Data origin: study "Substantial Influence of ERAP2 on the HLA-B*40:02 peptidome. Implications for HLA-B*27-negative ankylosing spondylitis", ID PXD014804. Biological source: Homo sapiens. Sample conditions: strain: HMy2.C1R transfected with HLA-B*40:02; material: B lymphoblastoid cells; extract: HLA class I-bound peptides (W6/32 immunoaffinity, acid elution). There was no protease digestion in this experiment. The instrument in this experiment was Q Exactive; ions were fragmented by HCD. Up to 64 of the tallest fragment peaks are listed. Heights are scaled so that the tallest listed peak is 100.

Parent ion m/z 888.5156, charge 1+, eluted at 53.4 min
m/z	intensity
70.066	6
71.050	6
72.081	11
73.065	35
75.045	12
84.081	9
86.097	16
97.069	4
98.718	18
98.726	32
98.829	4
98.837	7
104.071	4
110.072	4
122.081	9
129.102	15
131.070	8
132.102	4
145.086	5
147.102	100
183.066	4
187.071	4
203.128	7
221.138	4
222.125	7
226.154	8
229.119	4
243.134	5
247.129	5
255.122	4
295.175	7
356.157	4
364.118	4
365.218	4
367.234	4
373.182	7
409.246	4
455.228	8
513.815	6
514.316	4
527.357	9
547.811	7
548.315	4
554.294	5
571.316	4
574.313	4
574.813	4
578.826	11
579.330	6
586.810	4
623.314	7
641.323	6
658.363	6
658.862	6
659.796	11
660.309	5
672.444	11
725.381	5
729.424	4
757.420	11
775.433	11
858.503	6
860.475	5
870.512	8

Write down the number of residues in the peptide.
It contains 8 residues.

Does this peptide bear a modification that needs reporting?
No.

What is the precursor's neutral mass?
The value is 887.508 Da, the product of (m/z − 1.00728) and 1.

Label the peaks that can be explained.
y1+ 132.10, y6+ 672.44, b3+ 373.18, b5+ 571.32, b6+ 658.36, b7+ 757.42, b4-NH3+ 455.23, b5-NH3+ 554.29, b6-NH3+ 641.32, a7+ 729.42, precursor-H2O+ 870.51, imm V 72.08, imm L/I 86.10

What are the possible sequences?
#1 SERVVSVL, probability 98%

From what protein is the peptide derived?
Succinate dehydrogenase [ubiquinone] cytochrome b small subunit, mitochondrial (SDHD, O14521), residues 68 to 75.

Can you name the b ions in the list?
b3, b5, b6 and b7.